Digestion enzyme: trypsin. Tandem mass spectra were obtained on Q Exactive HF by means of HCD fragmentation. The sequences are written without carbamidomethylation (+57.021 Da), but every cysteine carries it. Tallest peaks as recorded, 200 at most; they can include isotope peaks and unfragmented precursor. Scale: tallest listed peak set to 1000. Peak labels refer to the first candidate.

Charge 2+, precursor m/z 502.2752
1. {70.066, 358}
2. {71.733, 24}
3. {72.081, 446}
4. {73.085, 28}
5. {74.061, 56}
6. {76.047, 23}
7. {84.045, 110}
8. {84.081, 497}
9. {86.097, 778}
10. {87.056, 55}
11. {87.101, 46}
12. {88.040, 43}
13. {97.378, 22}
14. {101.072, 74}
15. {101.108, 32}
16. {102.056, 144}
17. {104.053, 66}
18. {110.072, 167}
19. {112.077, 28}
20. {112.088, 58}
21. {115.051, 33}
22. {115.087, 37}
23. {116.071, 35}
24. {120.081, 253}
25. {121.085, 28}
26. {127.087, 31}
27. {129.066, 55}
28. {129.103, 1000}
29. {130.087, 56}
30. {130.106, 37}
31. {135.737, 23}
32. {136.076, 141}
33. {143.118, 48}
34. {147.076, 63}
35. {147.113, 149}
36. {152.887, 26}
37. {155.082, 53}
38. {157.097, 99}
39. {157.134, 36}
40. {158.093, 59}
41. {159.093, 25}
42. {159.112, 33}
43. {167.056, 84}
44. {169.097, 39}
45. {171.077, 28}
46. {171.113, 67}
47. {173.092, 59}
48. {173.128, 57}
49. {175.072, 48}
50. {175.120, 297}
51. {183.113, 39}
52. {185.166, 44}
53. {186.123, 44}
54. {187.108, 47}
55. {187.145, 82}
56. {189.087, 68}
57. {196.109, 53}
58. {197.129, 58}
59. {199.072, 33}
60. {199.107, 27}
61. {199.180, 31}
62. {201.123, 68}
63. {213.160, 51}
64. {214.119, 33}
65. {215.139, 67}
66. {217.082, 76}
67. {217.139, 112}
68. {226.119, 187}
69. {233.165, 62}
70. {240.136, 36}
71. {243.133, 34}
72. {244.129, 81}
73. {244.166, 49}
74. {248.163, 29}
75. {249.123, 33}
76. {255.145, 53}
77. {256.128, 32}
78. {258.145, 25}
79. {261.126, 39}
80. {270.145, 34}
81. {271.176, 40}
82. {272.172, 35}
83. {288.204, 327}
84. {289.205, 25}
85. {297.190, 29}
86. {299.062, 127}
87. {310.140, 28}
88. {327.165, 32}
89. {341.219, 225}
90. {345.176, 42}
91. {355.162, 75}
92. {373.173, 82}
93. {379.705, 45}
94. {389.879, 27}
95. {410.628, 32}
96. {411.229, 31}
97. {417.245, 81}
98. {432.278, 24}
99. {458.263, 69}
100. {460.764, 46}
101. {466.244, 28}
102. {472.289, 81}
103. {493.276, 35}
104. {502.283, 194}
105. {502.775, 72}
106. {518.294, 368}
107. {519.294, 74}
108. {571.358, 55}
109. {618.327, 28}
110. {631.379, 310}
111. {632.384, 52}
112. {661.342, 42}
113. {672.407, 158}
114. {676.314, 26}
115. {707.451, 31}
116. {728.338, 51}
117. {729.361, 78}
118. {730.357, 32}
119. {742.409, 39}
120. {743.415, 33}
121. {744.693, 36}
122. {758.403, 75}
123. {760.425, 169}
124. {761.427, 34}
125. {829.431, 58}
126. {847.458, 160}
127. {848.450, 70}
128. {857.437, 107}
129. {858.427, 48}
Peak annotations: 74.061 -> immonium T, 84.045 -> immonium E-H2O, 84.081 -> immonium K-NH3, 86.097 -> immonium L/I, 87.101 -> immonium L/I M+1, 88.040 -> immonium D, 101.108 -> a1, 102.056 -> immonium E, 112.088 -> immonium R-NH3, 158.093 -> y1-NH3, 175.120 -> y1, 226.119 -> b2-H2O, 244.129 -> b2, 271.176 -> y2-NH3, 288.204 -> y2, 289.205 -> y2 M+1, 345.176 -> a3, 355.162 -> b3-H2O, 373.173 -> b3, 417.245 -> y3, 518.294 -> y4, 519.294 -> y4 M+1, 631.379 -> y5, 632.384 -> y5 M+1, 742.409 -> y6-H2O, 743.415 -> y6-H2O M+1, 760.425 -> y6, 761.427 -> y6 M+1, 829.431 -> b7, 857.437 -> y7-H2O, 858.427 -> y7-NH3
Candidate: KDELTEIR [weak] or KEDLTEIR [very weak]